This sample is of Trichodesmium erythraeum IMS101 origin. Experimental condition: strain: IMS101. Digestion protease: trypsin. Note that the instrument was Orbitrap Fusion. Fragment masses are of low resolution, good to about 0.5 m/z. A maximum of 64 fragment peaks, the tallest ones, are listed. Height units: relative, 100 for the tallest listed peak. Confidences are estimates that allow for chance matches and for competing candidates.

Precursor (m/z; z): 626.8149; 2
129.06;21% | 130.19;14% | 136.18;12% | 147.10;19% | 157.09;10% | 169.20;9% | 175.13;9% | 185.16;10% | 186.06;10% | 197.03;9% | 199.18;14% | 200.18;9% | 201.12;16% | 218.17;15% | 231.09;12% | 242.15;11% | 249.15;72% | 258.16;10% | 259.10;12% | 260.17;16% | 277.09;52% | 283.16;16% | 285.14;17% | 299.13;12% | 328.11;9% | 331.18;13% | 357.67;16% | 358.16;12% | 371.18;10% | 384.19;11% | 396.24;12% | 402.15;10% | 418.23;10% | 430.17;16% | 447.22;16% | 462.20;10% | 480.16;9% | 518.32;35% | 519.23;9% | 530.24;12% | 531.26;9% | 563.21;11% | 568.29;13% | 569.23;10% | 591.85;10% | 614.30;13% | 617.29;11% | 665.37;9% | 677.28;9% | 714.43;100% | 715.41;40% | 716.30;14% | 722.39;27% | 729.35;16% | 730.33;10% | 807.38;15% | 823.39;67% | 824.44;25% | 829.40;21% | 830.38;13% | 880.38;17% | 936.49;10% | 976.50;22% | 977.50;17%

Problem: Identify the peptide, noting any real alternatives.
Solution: FEFDPVAQTAK, high, 99%

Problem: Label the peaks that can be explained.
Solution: 129.06 [y1-H2O], 147.10 [y1], 201.12 [y2-NH3], 218.17 [y2], 249.15 [a2], 259.10 [b2-H2O], 277.09 [b2], 357.67 [y7++], 396.24 [a3], 447.22 [y4], 518.32 [y5], 519.23 [y5 isotope], 617.29 [y6], 714.43 [y7], 715.41 [y7 isotope], 829.40 [y8], 830.38 [y8 isotope], 976.50 [y9], 977.50 [y9 isotope]